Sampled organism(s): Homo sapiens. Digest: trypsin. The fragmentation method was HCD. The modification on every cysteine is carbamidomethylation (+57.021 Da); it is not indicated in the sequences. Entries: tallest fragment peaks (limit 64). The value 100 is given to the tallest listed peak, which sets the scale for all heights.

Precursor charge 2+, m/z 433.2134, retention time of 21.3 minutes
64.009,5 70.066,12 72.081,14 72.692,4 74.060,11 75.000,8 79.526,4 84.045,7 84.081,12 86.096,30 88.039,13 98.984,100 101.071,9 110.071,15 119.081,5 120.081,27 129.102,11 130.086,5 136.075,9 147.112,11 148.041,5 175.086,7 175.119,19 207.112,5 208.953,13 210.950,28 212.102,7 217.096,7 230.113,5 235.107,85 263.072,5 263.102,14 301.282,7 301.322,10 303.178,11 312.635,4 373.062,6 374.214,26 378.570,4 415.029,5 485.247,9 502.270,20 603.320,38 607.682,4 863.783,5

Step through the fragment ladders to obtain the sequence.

The precursor has m/z 433.2134 and charge 2+, which gives a neutral mass of 864.412 Da.

Start at 19.018 (water plus a proton) and follow the y series from the C-terminus:
y1 175.119: +156.101 = R
y2 303.178: +128.059 = Q
y3 374.214: +71.036 = A
y4 502.270: +128.056 = Q
y5 603.320: +101.050 = T
Final y -> MH+: 262.10 = a gap, perhaps D + F, or M + M

The steps fix [262.10 Da]TQAQR, where a mass stands for residues that they leave open.

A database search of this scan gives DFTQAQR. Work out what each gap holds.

Gap 262.10 -> DF (262.095)
The peptide's calculated mass is 864.409 Da.

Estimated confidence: near certain, 99%
Explained peaks:
74.060	imm T
84.045	imm Q-NH3
88.039	a1
101.071	imm Q
120.081	imm F
175.119	y1
235.107	a2
263.102	b2
303.178	y2
374.214	y3
485.247	y4-NH3
502.270	y4
603.320	y5